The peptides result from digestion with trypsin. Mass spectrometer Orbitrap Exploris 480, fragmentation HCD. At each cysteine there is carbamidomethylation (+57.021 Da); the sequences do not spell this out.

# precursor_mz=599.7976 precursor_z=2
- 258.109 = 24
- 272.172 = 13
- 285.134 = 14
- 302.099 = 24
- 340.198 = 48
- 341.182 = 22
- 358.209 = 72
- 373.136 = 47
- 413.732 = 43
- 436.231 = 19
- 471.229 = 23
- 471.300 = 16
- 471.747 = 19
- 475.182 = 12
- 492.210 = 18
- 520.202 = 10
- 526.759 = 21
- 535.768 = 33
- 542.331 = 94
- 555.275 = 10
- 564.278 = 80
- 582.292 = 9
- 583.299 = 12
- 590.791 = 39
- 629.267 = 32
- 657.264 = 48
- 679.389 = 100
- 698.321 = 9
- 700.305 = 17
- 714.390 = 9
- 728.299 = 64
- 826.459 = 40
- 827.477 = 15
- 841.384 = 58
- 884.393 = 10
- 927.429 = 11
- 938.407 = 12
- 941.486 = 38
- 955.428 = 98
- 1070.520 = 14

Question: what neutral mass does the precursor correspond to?
Evaluating 2 × (m/z − 1.00728) gives 1197.581 Da.

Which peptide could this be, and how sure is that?
  AGEDFHAINPK (99%)

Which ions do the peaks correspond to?
679.39 y6, 955.43 b9, 542.33 y5, 564.28 y10^2, 358.21 y3, 728.30 b7, 841.38 b8, 340.20 y6^2, 657.26 b6, 373.14 b4, 413.73 y7^2, 826.46 y7, 590.79 prec-H2O^2, 941.49 y8, 535.77 y9^2, 629.27 a6, 302.10 int(GED), 258.11 b3, 341.18 y3-NH3, 526.76 y9-H2O^2, 436.23 int(HAIN), 492.21 a5, 700.31 a7, 1070.52 y9, 285.13 int(FH), 938.41 b9-NH3, 927.43 a9, 520.20 b5, 555.28 y10-H2O^2

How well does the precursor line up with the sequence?
Using the theoretical m/z of 599.7962, one obtains an error of +2.3 ppm.

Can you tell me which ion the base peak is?
The ion y6 accounts for m/z 679.389: the last 6 residues (HAINPK), charge 1+.

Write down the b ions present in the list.
b3, b4, b5, b6, b7, b8 and b9.

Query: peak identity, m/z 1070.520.
The peak at m/z 1070.520 is the ion y9, which here means the last 9 residues (EDFHAINPK), charge 1+.